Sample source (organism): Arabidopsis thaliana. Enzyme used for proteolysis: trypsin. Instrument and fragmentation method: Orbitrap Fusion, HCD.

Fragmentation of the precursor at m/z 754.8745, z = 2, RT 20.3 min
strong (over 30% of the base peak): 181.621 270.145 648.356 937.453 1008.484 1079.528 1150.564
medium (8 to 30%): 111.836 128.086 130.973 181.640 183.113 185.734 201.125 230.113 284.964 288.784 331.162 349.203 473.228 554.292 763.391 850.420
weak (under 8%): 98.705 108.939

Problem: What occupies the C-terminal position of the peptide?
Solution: K (lysine).

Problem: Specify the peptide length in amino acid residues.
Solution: Number of residues: 16.

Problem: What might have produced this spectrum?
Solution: {"VTSAAAASSDPTTTTK": 0.99}

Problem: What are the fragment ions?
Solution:
- y6, 648.36
- y7, 763.39
- y8, 850.42
- y9, 937.45
- y10, 1008.48
- y11, 1079.53
- y12, 1150.56
- b2, 201.13
- b2-H2O, 183.11
- b3-H2O, 270.15
- b7-H2O, 554.29
- int. SAA, 230.11
- int. TSAA, 331.16

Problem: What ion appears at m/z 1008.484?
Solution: m/z 1008.484 is due to y10, that is, the last 10 residues (ASSDPTTTTK), charge 1+.

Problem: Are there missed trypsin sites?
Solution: No, none.